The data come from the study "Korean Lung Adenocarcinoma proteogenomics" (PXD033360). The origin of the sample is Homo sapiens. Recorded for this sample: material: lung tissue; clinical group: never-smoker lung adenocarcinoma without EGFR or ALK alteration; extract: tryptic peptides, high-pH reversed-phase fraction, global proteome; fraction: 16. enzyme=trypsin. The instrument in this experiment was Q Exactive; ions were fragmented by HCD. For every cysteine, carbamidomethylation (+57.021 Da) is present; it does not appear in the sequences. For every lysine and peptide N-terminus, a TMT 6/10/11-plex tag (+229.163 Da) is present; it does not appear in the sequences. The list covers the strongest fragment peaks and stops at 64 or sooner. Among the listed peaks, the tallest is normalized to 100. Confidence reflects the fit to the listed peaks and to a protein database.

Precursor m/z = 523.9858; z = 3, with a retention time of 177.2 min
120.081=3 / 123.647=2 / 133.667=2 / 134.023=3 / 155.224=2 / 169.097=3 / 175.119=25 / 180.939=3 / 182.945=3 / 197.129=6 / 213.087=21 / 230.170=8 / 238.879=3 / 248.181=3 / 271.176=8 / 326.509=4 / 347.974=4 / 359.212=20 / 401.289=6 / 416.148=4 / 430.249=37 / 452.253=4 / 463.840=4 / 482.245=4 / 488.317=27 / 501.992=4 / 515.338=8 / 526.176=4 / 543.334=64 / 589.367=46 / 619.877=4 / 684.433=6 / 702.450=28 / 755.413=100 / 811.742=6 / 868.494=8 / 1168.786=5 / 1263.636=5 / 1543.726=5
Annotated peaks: 175.12 (y1); 401.29 (y3); 488.32 (y4); 589.37 (y5); 702.45 (y6); 359.21 (b1); 430.25 (b2); 543.33 (b3); 755.41 (b5); 868.49 (b6); 271.18 (y2-17); 684.43 (y6-18); 515.34 (a3); 213.09 (int. PD); 230.17 (whole tag)
Match: EALPDILTSIIR
Certainty: 99%
Also possible: none
Modifications: only the fixed ones | Molecular formula: C68[13C]4H125N16[15N]O21 | Theoretical neutral mass: 1568.9340 Da | Precursor mass error: +1.0 ppm | Intensity explained: 82% | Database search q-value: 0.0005 | Organism: Homo sapiens | Order not fixed by the main ion series: P4-D5